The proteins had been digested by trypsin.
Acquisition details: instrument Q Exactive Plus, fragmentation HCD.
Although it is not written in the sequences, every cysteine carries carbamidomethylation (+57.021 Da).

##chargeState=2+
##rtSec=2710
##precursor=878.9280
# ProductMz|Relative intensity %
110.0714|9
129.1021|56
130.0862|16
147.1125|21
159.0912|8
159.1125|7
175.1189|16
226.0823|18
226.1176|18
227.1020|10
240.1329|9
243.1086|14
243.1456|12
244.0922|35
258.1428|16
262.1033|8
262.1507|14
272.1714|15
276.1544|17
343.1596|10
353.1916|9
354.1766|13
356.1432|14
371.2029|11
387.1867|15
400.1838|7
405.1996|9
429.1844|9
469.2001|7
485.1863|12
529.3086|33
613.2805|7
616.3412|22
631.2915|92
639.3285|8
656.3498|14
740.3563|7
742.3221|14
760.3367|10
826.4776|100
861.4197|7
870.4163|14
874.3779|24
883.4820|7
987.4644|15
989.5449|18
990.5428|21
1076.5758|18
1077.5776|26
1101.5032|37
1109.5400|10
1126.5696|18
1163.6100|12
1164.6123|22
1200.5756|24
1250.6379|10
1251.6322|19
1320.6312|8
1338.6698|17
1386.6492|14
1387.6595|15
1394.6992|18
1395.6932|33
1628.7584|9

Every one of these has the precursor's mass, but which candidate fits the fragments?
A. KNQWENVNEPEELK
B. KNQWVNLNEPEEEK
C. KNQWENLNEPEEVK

KNQWVNLNEPEEEK, choice B. Matched b and y ions per candidate: 6 for A, 16 for B and 6 for C.

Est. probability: 99%
Fragment assignments:
y1-H2O 129.10
y1-NH3 130.09
y1 147.11
W immonium 159.09
internal NE-H2O 226.08
b2-NH3 226.12
internal EP 227.10
internal NQ 243.11
b2 243.15
internal NE 244.09
y2-H2O 258.14
y2 276.15
b3-H2O 353.19
b3-NH3 354.18
internal EPE 356.14
b3 371.20
y3-H2O 387.19
y3 405.20
y7-NH3++ 429.18
internal EPEE 485.19
y5-H2O 613.28
y5 631.29
b5-NH3 639.33
b5 656.35
y6-H2O 742.32
y6 760.34
p-NH3++ 870.42
y7 874.38
b7 883.48
y8 987.46
y9 1101.50
b9-NH3 1109.54
b9 1126.57
y10 1200.58
y11 1386.65
y11 isotope 1387.66
y13 1628.76